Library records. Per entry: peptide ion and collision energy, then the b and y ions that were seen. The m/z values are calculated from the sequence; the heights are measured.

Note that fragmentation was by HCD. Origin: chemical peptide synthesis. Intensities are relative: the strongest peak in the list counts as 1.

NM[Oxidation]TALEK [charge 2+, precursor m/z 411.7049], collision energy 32
147.113(1.00) "y1";
262.086(0.29) "b2";
276.155(0.51) "y2";
389.239(0.53) "y3";
460.277(0.84) "y4";
561.324(0.72) "y5"

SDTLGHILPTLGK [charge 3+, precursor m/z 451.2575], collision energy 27
147.113(0.05) "y1";
203.066(0.41) "b2";
204.134(0.15) "y2";
258.163(0.10) "y5++";
304.114(0.07) "b3";
306.143(0.01) "b6++";
314.705(0.01) "y6++";
317.218(0.09) "y3";
362.685(0.01) "b7++";
418.266(0.05) "y4";
419.227(0.01) "b8++";
439.777(0.21) "y8++";
468.287(0.47) "y9++";
515.319(0.59) "y5";
524.829(0.29) "y10++";
575.353(1.00) "y11++";
611.278(0.05) "b6";
628.403(0.23) "y6";
632.867(0.31) "y12++";
724.362(0.06) "b7";
741.487(0.19) "y7";
837.446(0.02) "b8";
878.546(0.02) "y8";
935.567(0.09) "y9";
1035.547(0.01) "b10";
1048.651(0.01) "y10"

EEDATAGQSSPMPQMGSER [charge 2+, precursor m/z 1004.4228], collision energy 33
175.119(0.11) "y1";
259.092(0.06) "b2";
374.119(0.11) "b3";
391.194(0.05) "y3";
448.215(0.25) "y4";
546.204(0.04) "b5";
579.255(0.18) "y5";
804.367(1.00) "y7";
875.380(0.06) "y17++";
1032.460(0.89) "y9";
1119.492(0.45) "y10";
1206.524(0.59) "y11";
1334.583(0.11) "y12";
1391.604(0.32) "y13";
1462.641(0.19) "y14"

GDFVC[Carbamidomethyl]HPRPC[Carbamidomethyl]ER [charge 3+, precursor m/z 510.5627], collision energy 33
173.056(0.06) "b2";
175.119(0.07) "y1";
281.126(0.01) "y4++";
320.124(0.13) "b3";
359.177(0.01) "y5++";
407.171(0.01) "b7++";
407.703(0.27) "y6++";
419.193(0.03) "b4";
476.233(0.21) "y7++";
556.248(1.00) "y8++";
561.245(0.04) "y4";
605.782(0.64) "y9++";
679.316(0.34) "y10++";
717.346(0.01) "y5";
736.830(0.01) "y11++";
814.399(0.01) "y6"

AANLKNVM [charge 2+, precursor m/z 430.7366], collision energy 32
143.081(0.51) "b2";
150.058(1.00) "y1";
249.127(0.06) "y2";
257.124(0.36) "b3";
363.170(0.04) "y3";
370.208(0.25) "b4";
491.265(0.36) "y4";
498.303(0.09) "b5";
604.349(0.12) "y5";
612.346(0.52) "b6";
711.415(0.14) "b7";
718.392(0.14) "y6";
789.429(0.03) "y7"

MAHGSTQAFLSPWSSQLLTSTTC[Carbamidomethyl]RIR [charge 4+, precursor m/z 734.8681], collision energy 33
175.119(0.20) "y1";
288.203(0.03) "y2";
340.144(0.06) "b3";
357.155(0.05) "b7++";
392.674(0.07) "b8++";
466.208(0.05) "b9++";
554.301(0.04) "y9++";
566.266(0.04) "b11++";
602.649(0.13) "y15+++";
610.843(0.04) "y10++";
631.660(0.04) "y16+++";
674.872(0.06) "y11++";
713.304(0.15) "b7";
718.388(0.19) "y12++";
761.904(0.46) "y13++";
784.341(0.51) "b8";
806.430(0.06) "y6";
818.425(0.03) "y21+++";
847.436(0.05) "y22+++";
854.944(0.39) "y14++";
903.470(1.00) "y15++";
931.409(0.29) "b9";
946.986(0.59) "y16++";
994.510(0.09) "y8";
1003.528(0.23) "y17++";
1044.493(0.07) "b10";
1077.062(0.08) "y18++"